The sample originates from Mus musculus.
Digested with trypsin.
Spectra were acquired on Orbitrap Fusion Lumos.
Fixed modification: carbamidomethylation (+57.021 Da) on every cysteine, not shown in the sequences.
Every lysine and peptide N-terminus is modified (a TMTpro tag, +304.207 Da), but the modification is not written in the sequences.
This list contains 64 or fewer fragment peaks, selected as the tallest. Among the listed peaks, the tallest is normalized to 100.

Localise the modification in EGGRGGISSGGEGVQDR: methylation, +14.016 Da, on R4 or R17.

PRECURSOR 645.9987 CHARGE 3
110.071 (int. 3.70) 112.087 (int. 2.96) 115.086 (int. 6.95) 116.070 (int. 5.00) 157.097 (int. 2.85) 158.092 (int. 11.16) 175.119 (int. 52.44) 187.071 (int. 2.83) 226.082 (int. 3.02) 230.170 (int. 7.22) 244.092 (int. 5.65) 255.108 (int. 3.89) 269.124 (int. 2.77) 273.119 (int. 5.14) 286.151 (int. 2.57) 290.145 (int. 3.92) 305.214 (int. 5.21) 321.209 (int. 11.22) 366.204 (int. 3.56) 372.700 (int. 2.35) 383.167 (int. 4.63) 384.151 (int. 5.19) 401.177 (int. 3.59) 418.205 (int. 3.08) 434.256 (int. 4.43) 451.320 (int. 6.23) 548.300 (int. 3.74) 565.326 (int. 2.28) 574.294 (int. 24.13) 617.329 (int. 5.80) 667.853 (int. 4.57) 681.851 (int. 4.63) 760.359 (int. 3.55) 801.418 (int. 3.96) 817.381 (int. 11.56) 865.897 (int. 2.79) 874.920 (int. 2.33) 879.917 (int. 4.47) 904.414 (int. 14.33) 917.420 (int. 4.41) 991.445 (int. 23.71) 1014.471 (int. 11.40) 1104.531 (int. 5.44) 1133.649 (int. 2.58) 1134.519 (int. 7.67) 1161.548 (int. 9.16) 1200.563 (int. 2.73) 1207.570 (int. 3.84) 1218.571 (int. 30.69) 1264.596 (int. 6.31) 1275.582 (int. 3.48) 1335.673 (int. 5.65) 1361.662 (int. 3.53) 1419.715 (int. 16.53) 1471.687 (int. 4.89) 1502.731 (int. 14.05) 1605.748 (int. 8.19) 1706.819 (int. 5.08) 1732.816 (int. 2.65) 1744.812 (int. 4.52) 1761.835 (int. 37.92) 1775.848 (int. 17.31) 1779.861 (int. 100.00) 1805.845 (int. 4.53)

Position of the modification: R4. Written out: EGGR(me)GGISSGGEGVQDR. Supporting ion data: y1 at 175.119, y5 at 574.294 and y13 at 1218.571. Fit: R4, not R17.

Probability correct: 90%
Matched peaks: imm R-17 (112.09), internal GV (157.10), y1-17 (158.09), y1 (175.12), internal GE (187.07), internal QD (244.09), y2-17 (273.12), y2 (290.15), tag ion (305.21), y3-17 (401.18), y3 (418.21), b1 (434.26), b3 (548.30), y5 (574.29), b11^2 (617.33), b12^2 (681.85), y7 (760.36), y8 (817.38), y9 (904.41), y10 (991.45), y11 (1104.53), y12 (1161.55), y13-18 (1200.56), y13 (1218.57), b13 (1419.72), y16 (1502.73)